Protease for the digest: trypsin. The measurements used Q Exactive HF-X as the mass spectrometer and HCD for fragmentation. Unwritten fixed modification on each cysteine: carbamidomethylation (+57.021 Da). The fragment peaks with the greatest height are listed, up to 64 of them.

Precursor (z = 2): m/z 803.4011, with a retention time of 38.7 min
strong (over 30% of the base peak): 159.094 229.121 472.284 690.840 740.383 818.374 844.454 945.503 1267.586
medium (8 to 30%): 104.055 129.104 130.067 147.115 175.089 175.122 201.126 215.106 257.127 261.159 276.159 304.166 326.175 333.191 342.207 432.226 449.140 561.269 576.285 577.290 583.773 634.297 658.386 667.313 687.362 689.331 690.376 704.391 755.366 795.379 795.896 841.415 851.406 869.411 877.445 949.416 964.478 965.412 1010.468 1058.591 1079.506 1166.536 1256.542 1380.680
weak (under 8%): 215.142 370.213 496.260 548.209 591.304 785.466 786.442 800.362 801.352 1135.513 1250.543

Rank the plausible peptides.
VDEGM(ox)LTGESVPVEK (confidence 99%)

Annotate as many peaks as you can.
| m/z | ion |
|---|---|
| 104.055 | imm. M |
| 129.104 | y1-H2O |
| 147.115 | y1 |
| 215.106 | b2 |
| 276.159 | y2 |
| 326.175 | int(PVE) |
| 449.140 | int(DEGM(ox)) |
| 472.284 | y4 |
| 548.209 | b5 |
| 658.386 | y6 |
| 755.366 | b8-CH4SO |
| 801.352 | b8-H2O |
| 844.454 | y8 |
| 945.503 | y9 |
| 1058.591 | y10 |

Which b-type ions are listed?
b2 and b5.